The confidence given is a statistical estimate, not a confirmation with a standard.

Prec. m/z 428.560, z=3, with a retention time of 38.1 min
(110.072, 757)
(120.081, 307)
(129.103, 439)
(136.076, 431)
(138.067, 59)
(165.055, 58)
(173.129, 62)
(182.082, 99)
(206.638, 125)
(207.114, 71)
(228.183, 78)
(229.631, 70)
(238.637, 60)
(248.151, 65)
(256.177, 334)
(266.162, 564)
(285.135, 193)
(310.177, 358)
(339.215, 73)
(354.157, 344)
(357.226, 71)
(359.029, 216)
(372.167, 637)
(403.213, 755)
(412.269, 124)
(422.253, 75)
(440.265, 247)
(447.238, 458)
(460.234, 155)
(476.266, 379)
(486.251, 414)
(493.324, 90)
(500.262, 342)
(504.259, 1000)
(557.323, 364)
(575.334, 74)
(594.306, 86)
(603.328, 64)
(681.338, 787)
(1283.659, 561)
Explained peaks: 182.082 y1, 310.177 y2, 447.238 y3, 594.306 y4, 681.338 y5, 256.177 b2, 403.213 b3, 504.259 b4, 603.328 b5, 339.215 b3-CH4SO, 440.265 b4-CH4SO, 486.251 b4-H2O, 228.183 a2, 476.266 a4, 575.334 a5, 1283.659 precursor, 266.162 int. HK, 285.135 int. FH, 354.157 int. SFH-H2O, 372.167 int. SFH, 500.262 int. SFHK, 110.072 immonium H, 120.081 immonium F, 136.076 immonium Y
Assignment: RVM(ox)TVSFHKY (99%)
Modifications: oxidation on M3; Chemical formula: C58H90N16O15S; Calculated mass: 1282.6492 Da; Explained intensity: 82%; Bonds covered: 8 of 9; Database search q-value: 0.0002; Precursor neutral mass: 1282.658 Da

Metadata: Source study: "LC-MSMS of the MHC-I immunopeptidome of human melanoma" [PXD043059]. This sample is of Homo sapiens origin. Recorded for this sample: extract: MHC class I immunoprecipitated peptides. A protease was not used on the sample before the peptides were measured. Acquisition instrument: orbitrap.